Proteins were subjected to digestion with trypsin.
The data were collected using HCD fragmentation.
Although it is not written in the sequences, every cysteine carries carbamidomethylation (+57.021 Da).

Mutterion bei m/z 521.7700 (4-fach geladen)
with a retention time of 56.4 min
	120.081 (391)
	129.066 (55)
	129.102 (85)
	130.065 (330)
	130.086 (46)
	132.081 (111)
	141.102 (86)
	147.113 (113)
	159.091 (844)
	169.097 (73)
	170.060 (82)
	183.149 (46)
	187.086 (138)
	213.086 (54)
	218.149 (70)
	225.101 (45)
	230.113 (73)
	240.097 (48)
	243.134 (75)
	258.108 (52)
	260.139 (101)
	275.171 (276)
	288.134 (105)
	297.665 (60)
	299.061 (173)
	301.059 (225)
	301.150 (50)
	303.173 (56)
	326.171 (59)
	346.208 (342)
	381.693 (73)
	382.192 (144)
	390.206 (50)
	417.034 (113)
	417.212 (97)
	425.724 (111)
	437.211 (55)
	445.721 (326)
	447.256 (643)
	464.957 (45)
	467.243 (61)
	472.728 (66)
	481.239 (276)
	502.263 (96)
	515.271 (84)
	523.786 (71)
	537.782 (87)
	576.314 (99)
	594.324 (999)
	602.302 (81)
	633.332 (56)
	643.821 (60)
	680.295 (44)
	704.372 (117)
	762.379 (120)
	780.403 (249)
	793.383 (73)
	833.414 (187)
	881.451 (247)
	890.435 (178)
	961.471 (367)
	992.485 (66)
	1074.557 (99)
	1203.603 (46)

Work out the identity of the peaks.
147.113: y1, 218.149: y2, 275.171: y3, 346.208: y4, 447.256: y5, 594.324: y6, 297.665: y6++, 780.403: y7, 881.451: y8, 169.097: b2, 704.372: b7, 833.414: b8, 417.212: b8++, 961.471: b9, 481.239: b9++, 1074.557: b10, 537.782: b10++, 1203.603: b11, 602.302: b11++, 129.102: y1-H2O, 130.086: y1-NH3, 576.314: y6-H2O, 382.192: y7-NH3++, 992.485: y9-H2O, 472.728: b9-NH3++, 643.821: b12-H2O++, 141.102: a2, 129.066: int. AG, 230.113: int. TAG, 240.097: int. EQ-H2O, 243.134: int. LE, 258.108: int. EQ, 260.139: int. TW-CO, 288.134: int. TW, 301.150: int. TAGA, 326.171: int. PID, 437.211: int. HGLE, 633.332: int. PIDHGL, 120.081: imm F, 159.091: imm W

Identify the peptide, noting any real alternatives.
APIDHGLEQLETWFTAGAK
Confidence: 90%
Runners-up: none in contention

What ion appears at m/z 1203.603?
What appears at m/z 1203.603 is b11, namely the first 11 residues (APIDHGLEQLE), charge 1+.